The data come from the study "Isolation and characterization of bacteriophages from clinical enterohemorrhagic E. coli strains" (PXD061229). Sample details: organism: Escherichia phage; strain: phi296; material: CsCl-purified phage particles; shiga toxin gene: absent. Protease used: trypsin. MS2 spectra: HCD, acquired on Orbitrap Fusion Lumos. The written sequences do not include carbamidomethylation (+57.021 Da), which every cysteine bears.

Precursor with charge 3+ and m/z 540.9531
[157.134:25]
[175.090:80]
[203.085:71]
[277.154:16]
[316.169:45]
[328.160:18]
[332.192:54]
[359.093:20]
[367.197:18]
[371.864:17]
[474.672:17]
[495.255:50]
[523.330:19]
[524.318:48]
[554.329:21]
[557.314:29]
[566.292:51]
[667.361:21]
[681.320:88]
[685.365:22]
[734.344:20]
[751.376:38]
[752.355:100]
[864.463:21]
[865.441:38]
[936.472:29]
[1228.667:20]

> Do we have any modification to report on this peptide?
Yes, the peptide carries deamidation on N11.

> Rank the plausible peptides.
1. AMLLGAQALAN(deam)AYGQK (99%)

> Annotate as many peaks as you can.
y3 = 332.192; y4 = 495.255; y5 = 566.292; y6 = 681.320; y7 = 752.355; y8 = 865.441; y9 = 936.472; b2 = 203.085; b3 = 316.169; b6 = 557.314; b7 = 685.365; b7-18 = 667.361; a2 = 175.090; int. GAQA = 328.160

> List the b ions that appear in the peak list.
b2, b3, b6 and b7.

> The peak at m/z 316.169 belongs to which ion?
The ion b3 accounts for m/z 316.169: the first 3 residues (AML), charge 1+.

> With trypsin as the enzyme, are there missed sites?
None were missed.